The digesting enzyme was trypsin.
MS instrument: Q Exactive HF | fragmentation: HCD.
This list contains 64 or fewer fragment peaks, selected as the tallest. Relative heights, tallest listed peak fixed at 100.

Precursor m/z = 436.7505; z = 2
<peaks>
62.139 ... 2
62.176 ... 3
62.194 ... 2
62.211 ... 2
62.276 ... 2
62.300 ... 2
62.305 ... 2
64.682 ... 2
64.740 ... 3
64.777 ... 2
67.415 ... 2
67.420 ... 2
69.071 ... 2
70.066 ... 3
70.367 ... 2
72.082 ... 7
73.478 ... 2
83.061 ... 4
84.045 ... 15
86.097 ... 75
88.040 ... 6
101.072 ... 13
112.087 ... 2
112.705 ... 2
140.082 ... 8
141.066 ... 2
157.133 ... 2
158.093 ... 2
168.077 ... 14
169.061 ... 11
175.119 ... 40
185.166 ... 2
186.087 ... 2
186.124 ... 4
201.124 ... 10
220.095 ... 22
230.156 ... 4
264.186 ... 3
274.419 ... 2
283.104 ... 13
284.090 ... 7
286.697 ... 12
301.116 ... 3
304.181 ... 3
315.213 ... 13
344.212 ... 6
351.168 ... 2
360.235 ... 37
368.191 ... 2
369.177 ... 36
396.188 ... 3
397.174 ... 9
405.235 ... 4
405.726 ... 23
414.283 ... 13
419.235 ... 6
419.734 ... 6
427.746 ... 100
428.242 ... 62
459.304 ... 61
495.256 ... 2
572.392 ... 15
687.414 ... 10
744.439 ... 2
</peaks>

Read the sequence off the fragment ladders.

Precursor m/z = 436.7505, charge = 2+, neutral mass = 871.486 Da.

With water plus a proton (19.018) as the starting point, the y ladder from the C-terminus reads:
y1 175.119: +156.101 = R
y2 360.235: +185.116 = K(+57.02)
y3 459.304: +99.069 = V
y4 572.392: +113.088 = L/I
y5 687.414: +115.022 = D
y6 744.439: +57.025 = G
MH+ minus the last y ion: 128.05 = Q

b ladder, read from the N-terminal end, beginning with a proton (1.007):
b2 186.087: +185.080 = a gap consistent with A + N, or G + Q
b3 301.116: +115.029 = D

Assigned peptide QGDIVK(+57.02)R, theoretical mass 871.488 Da. Telling L from I takes more than these masses.

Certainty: 90%
Assignments: y1 = 175.119; y2 = 360.235; y3 = 459.304; y4 = 572.392; y4^2 = 286.697; y5 = 687.414; y5^2 = 344.212; y6 = 744.439; b2 = 186.087; b3 = 301.116; b2-H2O = 168.077; b2-NH3 = 169.061; b3-H2O = 283.104; b3-NH3 = 284.090; b4-H2O = 396.188; b4-NH3 = 397.174; b5-H2O = 495.256; a1 = 101.072; a2 = 158.093; parent-H2O^2 = 427.746; parent-NH3^2 = 428.242; immonium V = 72.082; immonium Q-NH3 = 84.045; immonium L/I = 86.097; immonium D = 88.040; immonium R-NH3 = 112.087